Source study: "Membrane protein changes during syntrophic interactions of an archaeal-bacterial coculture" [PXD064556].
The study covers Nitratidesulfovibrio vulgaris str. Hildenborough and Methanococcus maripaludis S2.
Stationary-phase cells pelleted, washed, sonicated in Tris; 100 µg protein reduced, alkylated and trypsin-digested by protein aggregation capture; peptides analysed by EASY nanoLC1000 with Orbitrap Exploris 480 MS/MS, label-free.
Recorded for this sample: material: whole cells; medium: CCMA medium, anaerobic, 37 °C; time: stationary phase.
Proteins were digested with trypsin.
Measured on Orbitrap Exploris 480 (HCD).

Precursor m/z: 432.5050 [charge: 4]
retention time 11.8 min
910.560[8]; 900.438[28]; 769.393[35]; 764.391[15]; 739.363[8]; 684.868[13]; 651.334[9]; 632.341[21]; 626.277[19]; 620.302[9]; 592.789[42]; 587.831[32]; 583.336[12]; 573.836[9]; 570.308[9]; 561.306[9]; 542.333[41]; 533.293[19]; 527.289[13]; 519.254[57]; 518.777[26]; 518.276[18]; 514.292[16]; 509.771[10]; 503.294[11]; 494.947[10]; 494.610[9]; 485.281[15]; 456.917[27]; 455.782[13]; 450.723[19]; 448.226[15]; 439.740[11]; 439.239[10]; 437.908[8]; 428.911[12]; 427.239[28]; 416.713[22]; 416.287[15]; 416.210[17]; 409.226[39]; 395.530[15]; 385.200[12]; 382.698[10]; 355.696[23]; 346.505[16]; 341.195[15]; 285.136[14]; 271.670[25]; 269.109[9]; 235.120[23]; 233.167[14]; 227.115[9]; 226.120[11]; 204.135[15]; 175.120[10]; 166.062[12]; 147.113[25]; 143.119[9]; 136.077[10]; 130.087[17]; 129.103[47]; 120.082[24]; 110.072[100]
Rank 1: SRPNKPHPLFHGLVK
Confidence: firm, 99%
Modified residues: none
Chemical formula: C80H127N25O18
Error: +6.8 ppm
Explained intensity: 36%
Bonds covered: 9 of 14
Protein: CTP synthase (pyrG, Q6LYU4)
Organism: Methanococcus maripaludis
Matched peaks: 110.072 imm H, 120.082 imm F, 129.103 y1-H2O, 130.087 y1-NH3, 147.113 y1, 227.115 b2-NH3, 341.195 b3, 409.226 b7^2+, 416.287 y4, 437.908 b11^3+, 455.782 y8^2+, 456.917 b12^3+, 494.610 b13^3+, 494.947 b13^3+ isotope, 514.292 b9^2+, 583.336 b5, 587.831 b10^2+, 684.868 b12^2+, 910.560 y8
Another precursor seems to contribute: IFHMHEQTVR (3+, m/z 433.22): 175.120 y1, 503.294 y4, 632.341 y5, 769.393 y6, 900.438 y7